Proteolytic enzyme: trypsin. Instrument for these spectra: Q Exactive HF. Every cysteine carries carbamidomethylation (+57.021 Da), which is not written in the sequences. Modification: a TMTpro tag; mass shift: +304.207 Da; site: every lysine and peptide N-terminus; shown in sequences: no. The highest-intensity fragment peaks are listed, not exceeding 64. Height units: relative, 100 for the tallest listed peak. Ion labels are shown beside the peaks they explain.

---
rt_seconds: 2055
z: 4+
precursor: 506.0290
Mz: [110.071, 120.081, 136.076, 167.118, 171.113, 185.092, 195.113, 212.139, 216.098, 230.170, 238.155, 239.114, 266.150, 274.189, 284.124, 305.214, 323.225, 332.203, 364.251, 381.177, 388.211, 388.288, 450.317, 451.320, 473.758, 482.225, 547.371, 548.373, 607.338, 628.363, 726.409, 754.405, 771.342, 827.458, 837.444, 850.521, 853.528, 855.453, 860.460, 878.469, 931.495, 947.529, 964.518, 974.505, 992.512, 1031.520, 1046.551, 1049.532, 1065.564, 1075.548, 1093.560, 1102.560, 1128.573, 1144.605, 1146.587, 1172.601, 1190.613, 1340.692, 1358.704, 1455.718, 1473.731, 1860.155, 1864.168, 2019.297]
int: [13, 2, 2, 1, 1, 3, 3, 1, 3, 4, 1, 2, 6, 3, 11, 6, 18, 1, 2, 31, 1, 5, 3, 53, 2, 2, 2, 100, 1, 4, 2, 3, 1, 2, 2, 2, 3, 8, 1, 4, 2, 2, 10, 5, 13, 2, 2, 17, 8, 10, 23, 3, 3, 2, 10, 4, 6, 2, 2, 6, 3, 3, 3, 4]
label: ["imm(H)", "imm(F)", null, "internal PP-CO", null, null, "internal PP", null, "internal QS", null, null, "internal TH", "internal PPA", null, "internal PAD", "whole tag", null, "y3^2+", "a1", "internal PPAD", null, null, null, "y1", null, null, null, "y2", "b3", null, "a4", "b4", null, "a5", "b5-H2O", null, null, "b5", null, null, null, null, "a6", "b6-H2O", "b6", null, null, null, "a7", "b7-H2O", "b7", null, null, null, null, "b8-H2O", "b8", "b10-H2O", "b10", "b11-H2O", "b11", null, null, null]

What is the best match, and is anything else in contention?
SQSFTHTPPADPK 99%

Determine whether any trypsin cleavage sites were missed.
Count: 0.

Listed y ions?
y1, y2 and y3.